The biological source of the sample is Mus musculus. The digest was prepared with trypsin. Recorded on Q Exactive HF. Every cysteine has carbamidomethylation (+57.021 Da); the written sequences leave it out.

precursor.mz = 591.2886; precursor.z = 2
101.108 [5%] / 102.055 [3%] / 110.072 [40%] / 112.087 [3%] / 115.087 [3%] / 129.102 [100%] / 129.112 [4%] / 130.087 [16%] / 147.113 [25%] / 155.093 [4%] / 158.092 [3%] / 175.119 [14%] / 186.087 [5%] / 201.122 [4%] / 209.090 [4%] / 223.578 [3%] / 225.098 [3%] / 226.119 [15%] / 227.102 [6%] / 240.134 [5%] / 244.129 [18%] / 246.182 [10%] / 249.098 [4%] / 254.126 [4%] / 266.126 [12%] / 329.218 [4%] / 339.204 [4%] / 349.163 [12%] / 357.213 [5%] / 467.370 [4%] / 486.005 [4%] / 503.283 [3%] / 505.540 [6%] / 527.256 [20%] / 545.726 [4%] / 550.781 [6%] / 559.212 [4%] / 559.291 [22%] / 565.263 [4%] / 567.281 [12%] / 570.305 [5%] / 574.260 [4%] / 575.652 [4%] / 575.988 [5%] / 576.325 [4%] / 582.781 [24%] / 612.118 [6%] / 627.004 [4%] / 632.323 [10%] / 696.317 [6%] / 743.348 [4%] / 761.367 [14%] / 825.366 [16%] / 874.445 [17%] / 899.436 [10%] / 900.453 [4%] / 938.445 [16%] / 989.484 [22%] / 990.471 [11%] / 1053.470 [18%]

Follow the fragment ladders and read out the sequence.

In neutral form, the 2+ precursor at m/z 591.2886 has a mass of 1180.563 Da.

y series (read from the C-terminus; start 19.018, water plus a proton):
y1 147.113: +128.095 = K
y2 246.182: +99.069 = V
y ion 567.281: +321.099 = a gap that this step does not resolve
y ion 696.317: +129.036 = E
y ion 825.366: +129.049 = E
y ion 938.445: +113.079 = L/I
y ion 1053.470: +115.025 = D
Gap between the last y ion and the whole peptide (MH+): 128.10 = K

b series | from N-terminus | start H+ (1.007):
b2 244.129: +243.122 = perhaps D + K, or R + S (order unknown)
b3 357.213: +113.084 = L/I

Together the steps give KDLEE{321.099}VK, with each open stretch written as its mass. L is written for L/I.

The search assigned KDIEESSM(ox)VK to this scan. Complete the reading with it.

SSM(ox) weighs 321.099, for the gap of 321.099.
The peptide's calculated mass is 1180.565 Da.

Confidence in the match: 0.99
Annotated peaks: 147.113 = y1 +K, 246.182 = y2 +V, 567.281 = y5 +SSM(ox), 696.317 = y6 +E, 825.366 = y7 +E, 938.445 = y8 +I, 1053.470 = y9 +D, 244.129 = b2 +KD, 357.213 = b3 +I, 129.102 = y1-H2O, 130.087 = y1-NH3, 503.283 = y5-CH4SO, 632.323 = y6-CH4SO, 761.367 = y7-CH4SO, 989.484 = y9-CH4SO, 226.119 = b2-H2O, 227.102 = b2-NH3, 339.204 = b3-H2O, 101.108 = a1, 329.218 = a3, 559.291 = p-CH4SO++, 582.781 = p-NH3++, 102.055 = Imm-E